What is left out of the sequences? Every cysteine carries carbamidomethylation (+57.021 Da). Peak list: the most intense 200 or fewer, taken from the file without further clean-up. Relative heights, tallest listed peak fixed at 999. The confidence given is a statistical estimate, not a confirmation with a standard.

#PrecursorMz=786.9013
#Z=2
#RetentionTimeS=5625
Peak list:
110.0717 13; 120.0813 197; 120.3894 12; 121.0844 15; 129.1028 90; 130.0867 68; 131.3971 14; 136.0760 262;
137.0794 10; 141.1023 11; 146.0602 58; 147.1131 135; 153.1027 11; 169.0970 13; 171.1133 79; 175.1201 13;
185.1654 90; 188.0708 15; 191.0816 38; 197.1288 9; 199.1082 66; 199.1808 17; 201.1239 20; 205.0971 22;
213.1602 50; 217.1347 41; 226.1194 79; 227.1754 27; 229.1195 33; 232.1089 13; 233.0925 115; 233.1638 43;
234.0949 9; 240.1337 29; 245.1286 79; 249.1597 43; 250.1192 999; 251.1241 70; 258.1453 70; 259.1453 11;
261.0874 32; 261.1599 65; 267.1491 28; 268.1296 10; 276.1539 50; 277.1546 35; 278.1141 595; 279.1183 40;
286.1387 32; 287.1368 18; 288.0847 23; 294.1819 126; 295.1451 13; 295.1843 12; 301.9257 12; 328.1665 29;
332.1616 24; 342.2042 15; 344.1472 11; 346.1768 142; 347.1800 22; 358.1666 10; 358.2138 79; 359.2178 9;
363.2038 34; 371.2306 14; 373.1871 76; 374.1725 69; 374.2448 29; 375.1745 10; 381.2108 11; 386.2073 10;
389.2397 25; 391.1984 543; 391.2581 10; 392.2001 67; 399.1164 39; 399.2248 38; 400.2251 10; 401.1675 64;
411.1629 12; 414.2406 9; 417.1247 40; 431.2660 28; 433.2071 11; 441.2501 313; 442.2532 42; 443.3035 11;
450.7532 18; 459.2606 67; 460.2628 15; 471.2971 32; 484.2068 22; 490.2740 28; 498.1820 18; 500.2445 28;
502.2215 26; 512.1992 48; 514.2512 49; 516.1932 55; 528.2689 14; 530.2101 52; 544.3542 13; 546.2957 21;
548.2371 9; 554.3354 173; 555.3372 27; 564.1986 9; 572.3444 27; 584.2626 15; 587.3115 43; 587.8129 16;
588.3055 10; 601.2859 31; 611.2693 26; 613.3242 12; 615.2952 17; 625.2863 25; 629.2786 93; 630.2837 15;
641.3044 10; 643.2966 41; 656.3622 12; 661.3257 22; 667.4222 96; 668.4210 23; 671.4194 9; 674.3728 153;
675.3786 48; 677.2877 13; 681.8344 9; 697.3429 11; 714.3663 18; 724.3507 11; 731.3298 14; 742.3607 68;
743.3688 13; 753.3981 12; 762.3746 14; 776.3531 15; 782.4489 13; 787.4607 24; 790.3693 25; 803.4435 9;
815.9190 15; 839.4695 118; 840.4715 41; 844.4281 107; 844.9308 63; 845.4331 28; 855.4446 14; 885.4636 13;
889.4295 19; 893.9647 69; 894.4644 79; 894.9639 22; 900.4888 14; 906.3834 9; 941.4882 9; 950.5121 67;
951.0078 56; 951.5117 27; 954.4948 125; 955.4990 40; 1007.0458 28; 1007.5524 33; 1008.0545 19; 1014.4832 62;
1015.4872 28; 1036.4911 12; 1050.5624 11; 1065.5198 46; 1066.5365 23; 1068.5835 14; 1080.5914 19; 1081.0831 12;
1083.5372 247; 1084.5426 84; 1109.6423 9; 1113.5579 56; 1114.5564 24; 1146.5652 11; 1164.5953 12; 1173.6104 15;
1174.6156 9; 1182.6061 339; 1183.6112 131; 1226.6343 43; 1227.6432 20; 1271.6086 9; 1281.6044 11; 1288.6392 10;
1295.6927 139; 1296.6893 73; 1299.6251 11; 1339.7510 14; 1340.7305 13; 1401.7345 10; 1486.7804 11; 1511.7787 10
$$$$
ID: NYIVEDGDIIFFK
How sure: 99%
Modified residues: none | Formula: C75H109N15O22 | Protein match: Obg-like ATPase 1 (OLA1, Q9NTK5) | Species: Homo sapiens | Observed mass: 1571.788 Da | Stretches of unproven order: N1-Y2
Annotated peaks:
m/z 120.0813: imm. F
m/z 121.0844: imm. F iso1
m/z 129.1028: y1-H2O
m/z 130.0867: y1-NH3
m/z 136.0760: imm. Y
m/z 137.0794: imm. Y iso1
m/z 147.1131: y1
m/z 185.1654: internal-IV-CO
m/z 199.1808: internal-II-CO
m/z 201.1239: internal-VE-CO
m/z 213.1602: internal-IV
m/z 227.1754: internal-II
m/z 229.1195: internal-VE
m/z 233.1638: internal-IF-CO
m/z 249.1597: internal-YI-CO
m/z 250.1192: a2
m/z 251.1241: a2 iso1
m/z 261.0874: b2-NH3
m/z 261.1599: internal-IF
m/z 267.1491: internal-FF-CO
m/z 277.1546: internal-YI
m/z 278.1141: b2
m/z 279.1183: b2 iso1
m/z 286.1387: internal-GDI
m/z 288.0847: internal-DGD
m/z 294.1819: y2
m/z 295.1451: internal-FF
m/z 295.1843: y2 iso1
m/z 342.2042: internal-IVE
m/z 344.1472: internal-VED
m/z 363.2038: a3
m/z 373.1871: b3-H2O
m/z 374.1725: b3-NH3
m/z 374.2448: internal-IIF
m/z 375.1745: b3-NH3 iso1
m/z 391.1984: b3
m/z 392.2001: b3 iso1
m/z 399.2248: internal-GDII
m/z 400.2251: internal-GDII iso1
m/z 401.1675: internal-VEDG
m/z 417.1247: internal-EDGD
m/z 441.2501: y3
m/z 442.2532: y3 iso1
m/z 554.3354: y4
m/z 555.3372: y4 iso1
m/z 667.4222: y5
m/z 668.4210: y5 iso1
m/z 782.4489: y6
m/z 839.4695: y7
m/z 840.4715: y7 iso1
m/z 906.3834: b8
m/z 954.4948: y8
m/z 955.4990: y8 iso1
m/z 1065.5198: y9-H2O
m/z 1083.5372: y9
m/z 1084.5426: y9 iso1
m/z 1164.5953: y10-H2O
m/z 1182.6061: y10
m/z 1183.6112: y10 iso1
m/z 1295.6927: y11
m/z 1296.6893: y11 iso1
Another precursor seems to contribute: TPFLLVGTQIDLRDDPSTIEK, charge 3, m/z 786.76; its peaks: b2 199.1082, y2 276.1539, b3 346.1768, y3 389.2397, b4 459.2606, b5 572.3444, y6 674.3728, y10 1173.6104, y11 1288.6392

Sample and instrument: organism=Homo sapiens. Protein digestion was performed with trypsin. The spectra were recorded with HCD fragmentation.